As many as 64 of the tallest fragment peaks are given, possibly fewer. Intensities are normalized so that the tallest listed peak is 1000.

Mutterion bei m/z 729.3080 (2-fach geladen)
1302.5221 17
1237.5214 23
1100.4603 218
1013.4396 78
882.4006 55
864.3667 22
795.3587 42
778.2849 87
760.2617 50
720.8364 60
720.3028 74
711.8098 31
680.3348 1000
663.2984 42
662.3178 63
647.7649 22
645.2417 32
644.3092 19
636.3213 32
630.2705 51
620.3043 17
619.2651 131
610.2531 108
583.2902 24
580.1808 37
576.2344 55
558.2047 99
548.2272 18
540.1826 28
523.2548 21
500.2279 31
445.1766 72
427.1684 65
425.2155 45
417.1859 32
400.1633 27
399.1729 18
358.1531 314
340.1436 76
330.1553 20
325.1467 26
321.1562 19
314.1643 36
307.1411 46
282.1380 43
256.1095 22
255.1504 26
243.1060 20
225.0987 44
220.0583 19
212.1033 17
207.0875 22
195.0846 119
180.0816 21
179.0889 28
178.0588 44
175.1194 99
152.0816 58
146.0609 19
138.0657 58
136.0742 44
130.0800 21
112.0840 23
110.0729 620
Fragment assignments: [(175.1194, "y1"), (425.2155, "y3"), (583.2902, "y5"), (680.3348, "y6"), (795.3587, "y7"), (882.4006, "y8"), (1013.4396, "y9"), (1100.4603, "y10"), (1237.5214, "y11"), (619.2651, "y11^2"), (647.7649, "y12^2"), (358.1531, "b3"), (445.1766, "b4"), (576.2344, "b5"), (778.2849, "b7"), (321.1562, "y2-NH3"), (662.3178, "y6-H2O"), (663.2984, "y6-NH3"), (864.3667, "y8-H2O"), (610.2531, "y11-H2O^2"), (340.1436, "b3-H2O"), (427.1684, "b4-H2O"), (558.2047, "b5-H2O"), (645.2417, "b6-H2O"), (760.2617, "b7-H2O"), (330.1553, "a3"), (417.1859, "a4"), (548.2272, "a5"), (720.3028, "parent-H2O^2"), (195.0846, "internal GH"), (207.0875, "internal HS-H2O"), (225.0987, "internal HS"), (110.0729, "Imm-H"), (112.0840, "Imm-R-NH3"), (136.0742, "Imm-Y")]
Interpretation: YGHSMSDPGTSYR
Confidence: 0.99
Alternatives: none in contention
Calculated mass: 1456.6041 Da; Precursor error: -1.8 ppm; Explained intensity: 81%; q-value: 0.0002; Protein: pyruvate dehydrogenase (acetyl-transferring) (LOC100578735, A0A7M7H141); Taxon: Apis mellifera; Observed mass: 1456.601 Da; Residues whose order the peaks leave open: G9-T10, S11-Y12

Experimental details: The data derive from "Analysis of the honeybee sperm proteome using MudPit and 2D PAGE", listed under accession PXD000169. The sample was prepared from Apis mellifera. Sample conditions: material: sperm; time: adult male, 2-3 weeks after emergence; method: MudPIT, strong cation exchange then C18, Agilent QTOF. Protease used: trypsin.